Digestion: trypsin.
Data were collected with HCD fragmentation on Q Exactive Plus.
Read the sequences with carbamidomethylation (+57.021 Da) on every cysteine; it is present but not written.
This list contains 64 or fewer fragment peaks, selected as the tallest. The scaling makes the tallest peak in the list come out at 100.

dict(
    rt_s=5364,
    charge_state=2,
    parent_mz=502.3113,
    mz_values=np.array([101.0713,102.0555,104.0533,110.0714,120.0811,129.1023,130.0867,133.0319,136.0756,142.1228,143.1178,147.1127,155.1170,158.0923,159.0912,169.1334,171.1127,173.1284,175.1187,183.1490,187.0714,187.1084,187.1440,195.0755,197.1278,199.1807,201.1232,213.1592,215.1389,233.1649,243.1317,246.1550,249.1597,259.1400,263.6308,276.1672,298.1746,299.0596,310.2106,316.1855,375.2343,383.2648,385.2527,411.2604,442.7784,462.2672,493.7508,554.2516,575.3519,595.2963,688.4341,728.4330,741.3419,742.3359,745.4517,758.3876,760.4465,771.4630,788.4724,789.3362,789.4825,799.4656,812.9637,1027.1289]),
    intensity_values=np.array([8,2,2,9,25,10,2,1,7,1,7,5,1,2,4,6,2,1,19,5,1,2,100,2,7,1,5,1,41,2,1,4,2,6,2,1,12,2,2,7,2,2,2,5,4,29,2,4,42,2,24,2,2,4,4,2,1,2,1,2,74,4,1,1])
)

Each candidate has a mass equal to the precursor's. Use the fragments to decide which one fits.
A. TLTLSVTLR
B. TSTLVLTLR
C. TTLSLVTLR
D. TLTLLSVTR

D, that is, TLTLLSVTR. Matched b and y ions per candidate: 6 for A, 1 for B, 3 for C and 9 for D.

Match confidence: confident, 99%
Identified fragments: {"y1-NH3": 158.0923, "internal LS-CO": 173.1284, "y1": 175.1187, "internal SV": 187.1084, "a2": 187.1440, "b2-H2O": 197.1278, "internal LS": 201.1232, "b2": 215.1389, "y2-NH3": 259.1400, "y2": 276.1672, "b3-H2O": 298.1746, "b3": 316.1855, "y3": 375.2343, "b4-H2O": 411.2604, "y8-H2O^2": 442.7784, "y4": 462.2672, "y5": 575.3519, "y6": 688.4341, "y7": 789.4825}